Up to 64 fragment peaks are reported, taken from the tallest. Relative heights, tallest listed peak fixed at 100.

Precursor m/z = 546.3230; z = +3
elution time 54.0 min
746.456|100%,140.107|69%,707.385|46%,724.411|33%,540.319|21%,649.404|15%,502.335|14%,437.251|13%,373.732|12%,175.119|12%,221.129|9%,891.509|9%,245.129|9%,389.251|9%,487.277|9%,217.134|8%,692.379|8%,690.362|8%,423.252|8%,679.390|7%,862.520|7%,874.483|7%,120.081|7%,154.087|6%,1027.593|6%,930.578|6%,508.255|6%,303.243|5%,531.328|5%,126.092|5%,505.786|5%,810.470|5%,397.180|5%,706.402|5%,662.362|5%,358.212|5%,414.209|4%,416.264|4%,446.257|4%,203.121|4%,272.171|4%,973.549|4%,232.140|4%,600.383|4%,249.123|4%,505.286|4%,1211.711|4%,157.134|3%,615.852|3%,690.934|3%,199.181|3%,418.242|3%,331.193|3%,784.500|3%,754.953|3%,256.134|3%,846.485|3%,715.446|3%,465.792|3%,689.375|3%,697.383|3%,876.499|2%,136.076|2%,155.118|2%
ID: QERPPVK[Propionyl]PFILTR
Confidence: highly likely
Modifications: propionylation on K7; Molecular formula: C76H125N21O19; Matched intensity: 56%; Backbone bonds with an ion: 9 of 12; Source protein: Immunoglobulin-binding protein 1 (IGBP1, P78318); Protein positions: 235-247; Residues whose order the peaks leave open: E2-R3, P5-V6, L11-T12
Peak identities:
746.456|100% y6,140.107|69% ?,707.385|46% b6,724.411|33% ?,540.319|21% prec-H2O³⁺,649.404|15% y5,502.335|14% y4,437.251|13% b7-H2O²⁺,373.732|12% y6²⁺,175.119|12% y1,221.129|9% ?,891.509|9% b7,245.129|9% internal-PF,389.251|9% y3,487.277|9% ?,217.134|8% internal-PF-CO,692.379|8% ?,690.362|8% b6-NH3,423.252|8% ?,679.390|7% a6,862.520|7% ?,874.483|7% b7-NH3,120.081|7% immonium F,154.087|6% ?,1027.593|6% ?,930.578|6% y7,508.255|6% ?,303.243|5% ?,531.328|5% ?,126.092|5% ?,505.786|5% ?,810.470|5% ?,397.180|5% b3-NH3,706.402|5% ?,662.362|5% ?,358.212|5% internal-PFI,414.209|4% b3,416.264|4% ?,446.257|4% b7²⁺,203.121|4% ?,272.171|4% ?,973.549|4% ?,232.140|4% ?,600.383|4% ?,249.123|4% ?,505.286|4% ?,1211.711|4% ?,157.134|3% ?,615.852|3% b10-H2O²⁺,690.934|3% ?,199.181|3% ?,418.242|3% ?,331.193|3% ?,784.500|3% ?,754.953|3% y12²⁺,256.134|3% b4²⁺,846.485|3% ?,715.446|3% ?,465.792|3% y7²⁺,689.375|3% b6-H2O,697.383|3% ?,876.499|2% ?,136.076|2% ?,155.118|2% ?

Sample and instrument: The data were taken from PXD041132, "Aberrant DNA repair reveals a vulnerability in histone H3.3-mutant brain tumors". The sample comes from Homo sapiens. Experimental condition: strain: U2OS; material: cells (histone gel bands from total extract). Digestion was done with trypsin. MS/MS on Q Exactive HF, fragmentation by HCD.